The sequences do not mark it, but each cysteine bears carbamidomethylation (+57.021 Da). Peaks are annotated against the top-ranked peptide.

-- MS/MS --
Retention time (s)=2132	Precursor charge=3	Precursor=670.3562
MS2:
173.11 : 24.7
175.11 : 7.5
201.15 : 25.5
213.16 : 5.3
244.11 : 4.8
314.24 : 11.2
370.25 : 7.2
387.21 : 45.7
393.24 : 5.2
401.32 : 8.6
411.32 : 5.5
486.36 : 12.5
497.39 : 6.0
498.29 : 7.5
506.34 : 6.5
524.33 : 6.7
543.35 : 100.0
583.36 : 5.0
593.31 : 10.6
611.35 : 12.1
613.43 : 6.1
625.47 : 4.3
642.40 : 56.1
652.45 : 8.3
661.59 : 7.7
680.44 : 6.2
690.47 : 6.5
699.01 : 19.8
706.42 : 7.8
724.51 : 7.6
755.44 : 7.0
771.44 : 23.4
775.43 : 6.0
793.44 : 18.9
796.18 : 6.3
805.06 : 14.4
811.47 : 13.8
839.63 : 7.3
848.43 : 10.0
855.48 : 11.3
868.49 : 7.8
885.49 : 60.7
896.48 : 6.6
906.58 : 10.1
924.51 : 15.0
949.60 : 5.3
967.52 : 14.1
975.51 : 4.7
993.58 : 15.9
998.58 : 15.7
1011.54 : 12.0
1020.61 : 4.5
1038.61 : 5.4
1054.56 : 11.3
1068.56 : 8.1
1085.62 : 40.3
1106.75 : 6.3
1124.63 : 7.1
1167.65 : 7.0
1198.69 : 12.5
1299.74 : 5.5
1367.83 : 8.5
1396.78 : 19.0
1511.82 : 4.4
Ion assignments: 173.11: a2 | 175.11: y1 | 201.15: b2 | 314.24: b3 | 370.25: y3-NH3 | 387.21: y3 | 401.32: b4 | 486.36: y4 | 497.39: b10-H2O++ | 498.29: b5 | 506.34: b10++ | 543.35: y5 | 613.43: b6 | 625.47: y6-NH3 | 642.40: y6 | 699.01: y13++ | 771.44: y7 | 793.44: b8-H2O | 805.06: y15++ | 811.47: b8 | 839.63: y16-H2O++ | 848.43: y16++ | 868.49: y8-NH3 | 885.49: y8 | 906.58: b9-H2O | 924.51: b9 | 993.58: b10-H2O | 998.58: y9 | 1011.54: b10 | 1068.56: y10-NH3 | 1085.62: y10 | 1106.75: b11-H2O | 1124.63: b11 | 1198.69: y11 | 1299.74: y12 | 1367.83: b13 | 1396.78: y13 | 1511.82: y14
Candidate: TVISPDPTLSLNEVGVPDR
Certainty: 0.99
Calculated monoisotopic mass: 2008.0477 Da; Cleavages seen: 16 of 18; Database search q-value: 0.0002; Observed mass: 2008.047 Da; Order not fixed by the main ion series: T1-V2, P17-D18

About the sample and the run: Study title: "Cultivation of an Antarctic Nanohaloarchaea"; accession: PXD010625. Experimental condition: run type: fraction series; organism: Candidatus Nanohaloarchaeum antarcticus with Halorubrum lacusprofundi (enrichment co-culture); material: cells (whole cell protein extract); extract: SDS-PAGE gel slice, in-gel trypsin digest; fraction: gel slice 95-175 kDa. Digestion was done with trypsin. Source instrument: Orbitrap Fusion Lumos. MS2 resolution: low (0.5 m/z tolerance).